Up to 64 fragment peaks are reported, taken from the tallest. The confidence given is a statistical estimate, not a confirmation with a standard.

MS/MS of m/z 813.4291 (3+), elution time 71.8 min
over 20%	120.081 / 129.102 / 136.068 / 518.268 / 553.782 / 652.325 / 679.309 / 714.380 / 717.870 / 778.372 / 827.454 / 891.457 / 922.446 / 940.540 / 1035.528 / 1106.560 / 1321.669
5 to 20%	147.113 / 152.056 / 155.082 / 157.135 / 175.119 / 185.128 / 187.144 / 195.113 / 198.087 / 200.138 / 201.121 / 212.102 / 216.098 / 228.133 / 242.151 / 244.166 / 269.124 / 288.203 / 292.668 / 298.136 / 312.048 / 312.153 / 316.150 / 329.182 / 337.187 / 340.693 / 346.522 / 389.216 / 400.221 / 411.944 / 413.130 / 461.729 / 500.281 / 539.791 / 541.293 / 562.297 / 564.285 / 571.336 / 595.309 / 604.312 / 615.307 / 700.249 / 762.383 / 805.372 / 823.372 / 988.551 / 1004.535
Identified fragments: 175.119 y1; 564.285 y4; 679.309 y5; 778.372 y6; 891.457 y7; 1004.535 y8; 562.297 b5; 823.372 b7; 922.446 b8; 461.729 b8^2; 1035.528 b9; 518.268 b9^2; 1106.560 b10; 553.782 b10^2; 604.312 b11^2; 1321.669 b12; 717.870 b13^2; 500.281 y4-CH4SO; 615.307 y5-CH4SO; 714.380 y6-CH4SO; 940.540 y8-CH4SO; 805.372 b7-H2O; 595.309 b11-H2O^2; 652.325 b12-H2O^2; 185.128 int. IA; 198.087 int. TN-H2O; 200.138 int. NI-CO; 216.098 int. TN; 228.133 int. NI; 329.182 int. TNI; 400.221 int. IATN
Match: [Gln->pyro-Glu]-QLLHSC[Carbamidomethyl]TVIATNILLVDEIM[Oxidation]R
ID confidence: 99%
Lower-ranked matches: none
Modified residues: cyclisation to pyroglutamate on the N-terminus, carbamidomethylation on C6 and oxidation on M20; Mass error: -2.2 ppm; Intensity explained: 66%; Measured neutral mass: 2437.265 Da; Stretches of unproven order: Q1-S5, C6-T7, E18-M20

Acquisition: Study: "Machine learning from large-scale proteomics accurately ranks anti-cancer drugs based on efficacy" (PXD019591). Organism(s): Homo sapiens. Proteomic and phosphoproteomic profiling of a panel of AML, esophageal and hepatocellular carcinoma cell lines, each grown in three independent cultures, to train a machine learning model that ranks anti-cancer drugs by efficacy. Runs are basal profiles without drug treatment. Conditions of this sample: material: cancer cell line. Enzyme: trypsin. What were the spectra measured on? Q Exactive Plus.